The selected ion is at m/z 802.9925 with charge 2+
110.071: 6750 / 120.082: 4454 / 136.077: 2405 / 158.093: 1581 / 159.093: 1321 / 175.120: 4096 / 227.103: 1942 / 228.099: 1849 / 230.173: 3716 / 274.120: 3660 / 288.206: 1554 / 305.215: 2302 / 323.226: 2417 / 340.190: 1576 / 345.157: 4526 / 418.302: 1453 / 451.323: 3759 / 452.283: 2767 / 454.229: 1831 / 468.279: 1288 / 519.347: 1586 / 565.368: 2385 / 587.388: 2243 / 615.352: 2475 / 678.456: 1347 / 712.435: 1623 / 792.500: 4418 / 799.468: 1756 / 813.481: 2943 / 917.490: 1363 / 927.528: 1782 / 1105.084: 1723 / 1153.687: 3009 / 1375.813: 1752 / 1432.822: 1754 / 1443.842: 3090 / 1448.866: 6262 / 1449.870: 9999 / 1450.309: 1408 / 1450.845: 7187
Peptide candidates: {"[TMTpro]-FLINPELIVSR": "99%"}
Theoretical neutral mass: 1603.9622 Da
Error: +5.1 ppm
Backbone bonds with an ion: 6 of 10
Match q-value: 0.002
Species: Mus musculus
Precursor neutral mass: 1603.970 Da
Order taken from the database: P5-E6, L7-S10
Labelled peaks:
175.120 → y(1)+ +R
587.388 → y(5)+
813.481 → y(7)+ +PE
927.528 → y(8)+ +N
1153.687 → y(10)+ +LI
452.283 → b(1)+ +[TMTpro]-F
565.368 → b(2)+ +L
678.456 → b(3)+ +I
792.500 → b(4)+ +N
158.093 → y(1)-NH3+
340.190 → internal PEL
454.229 → internal INPE
120.082 → F immonium
305.215 → whole tag

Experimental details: The analysed material came from Mus musculus. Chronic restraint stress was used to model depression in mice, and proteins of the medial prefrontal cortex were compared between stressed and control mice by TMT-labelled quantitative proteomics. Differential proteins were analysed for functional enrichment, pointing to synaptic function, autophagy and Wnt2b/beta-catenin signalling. Proteolysis: trypsin. Which instrument? Orbitrap Fusion Lumos.